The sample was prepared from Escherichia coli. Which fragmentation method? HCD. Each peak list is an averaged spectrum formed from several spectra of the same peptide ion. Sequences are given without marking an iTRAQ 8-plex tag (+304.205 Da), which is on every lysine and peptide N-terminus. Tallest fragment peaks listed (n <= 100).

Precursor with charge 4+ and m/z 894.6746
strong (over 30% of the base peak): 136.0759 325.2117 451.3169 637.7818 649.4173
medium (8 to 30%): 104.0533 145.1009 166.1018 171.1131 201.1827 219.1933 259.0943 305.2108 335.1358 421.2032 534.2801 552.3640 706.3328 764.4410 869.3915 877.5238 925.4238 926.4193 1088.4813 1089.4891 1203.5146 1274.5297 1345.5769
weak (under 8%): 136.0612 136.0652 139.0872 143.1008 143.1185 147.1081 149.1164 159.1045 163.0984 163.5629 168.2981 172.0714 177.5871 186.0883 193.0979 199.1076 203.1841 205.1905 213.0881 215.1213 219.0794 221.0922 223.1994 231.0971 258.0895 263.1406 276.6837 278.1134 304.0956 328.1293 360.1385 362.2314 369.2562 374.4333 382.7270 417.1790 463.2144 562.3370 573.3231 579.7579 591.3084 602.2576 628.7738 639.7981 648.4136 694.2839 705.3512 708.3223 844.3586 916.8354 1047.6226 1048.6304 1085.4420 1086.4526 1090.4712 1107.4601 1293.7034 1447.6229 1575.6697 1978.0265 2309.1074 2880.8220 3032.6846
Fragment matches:
451.32: y1
552.36: y2
276.68: y2 2+
649.42: y3
325.21: y3 2+
764.44: y4
382.73: y4 2+
877.52: y5
1047.62: y7
1293.70: y9
362.23: b1
534.28: b3
591.31: b4
706.33: b5
869.39: b6
926.42: b7
1089.49: b8
1203.51: b9
1274.53: b10
1345.58: b11
1575.67: b13
143.12: GI-CO internal
171.11: GI internal
172.07: GN internal
186.09: NA internal
193.10: YG-CO internal
199.11: PT internal
213.09: DP internal
221.09: YG internal
231.10: TE internal
259.09: EE internal
278.11: YN internal
304.10: DMG internal
335.14: GYN internal
360.14: TEE internal
417.18: IDMG internal
104.05: imm M
136.08: imm Y
305.21: tag ion
Candidate sequences:
1. GGDGN[Deamidated]YGYNAATEEYGNMIDMGILDPTK: 90%
2. GGDGNYGYN[Deamidated]AATEEYGNMIDMGILDPTK: 10%
Formula: C140[13C]14H235N37[15N]2O54S2
Calculated monoisotopic mass: 3574.6693 Da
From protein: Chaperonin GroEL (groEL, P0A6F5)
Organism: Escherichia coli